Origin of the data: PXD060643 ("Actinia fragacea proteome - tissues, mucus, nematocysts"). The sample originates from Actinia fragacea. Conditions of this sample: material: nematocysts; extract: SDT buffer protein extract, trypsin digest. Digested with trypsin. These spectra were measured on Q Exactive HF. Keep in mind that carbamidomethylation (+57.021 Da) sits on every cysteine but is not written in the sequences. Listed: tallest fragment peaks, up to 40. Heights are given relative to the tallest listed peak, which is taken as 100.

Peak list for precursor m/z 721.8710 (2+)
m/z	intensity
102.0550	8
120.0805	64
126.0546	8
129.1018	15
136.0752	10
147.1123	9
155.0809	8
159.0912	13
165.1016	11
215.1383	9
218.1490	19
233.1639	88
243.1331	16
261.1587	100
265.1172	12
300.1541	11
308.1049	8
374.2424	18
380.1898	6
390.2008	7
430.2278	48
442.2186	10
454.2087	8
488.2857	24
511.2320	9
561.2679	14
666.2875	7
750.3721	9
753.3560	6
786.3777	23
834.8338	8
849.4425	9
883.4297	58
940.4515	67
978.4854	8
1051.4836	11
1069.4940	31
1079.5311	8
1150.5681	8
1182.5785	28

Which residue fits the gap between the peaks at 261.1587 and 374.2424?
Delta = 113.0837; match: leucine or isoleucine (L/I) (residue mass 113.0841).

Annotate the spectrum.
y1 (147.1123), y2 (218.1490), y4 (430.2278), y5 (561.2679), y7 (786.3777), y8 (883.4297), y8^2 (442.2186), y9 (940.4515), y10 (1069.4940), y11 (1182.5785), b2 (261.1587), b3 (374.2424), y1-18 (129.1018), y10-18 (1051.4836), a2 (233.1639), int GP (155.0809), int LE-28 (215.1383), int LE (243.1331), int LEG (300.1541), int GPPQ (380.1898), int FLE (390.2008), int PPQM (454.2087), int PPQMPD (666.2875), E immonium (102.0550), F immonium (120.0805)

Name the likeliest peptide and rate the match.
IFLEGPPQMPDAK
Confidence: 0.99
Apparently also in the isolation window: EYATEVDVDFVR, charge 2, m/z 721.85; its peaks: y6 (750.3721), y7 (849.4425), y8 (978.4854), y9 (1079.5311), y10 (1150.5681)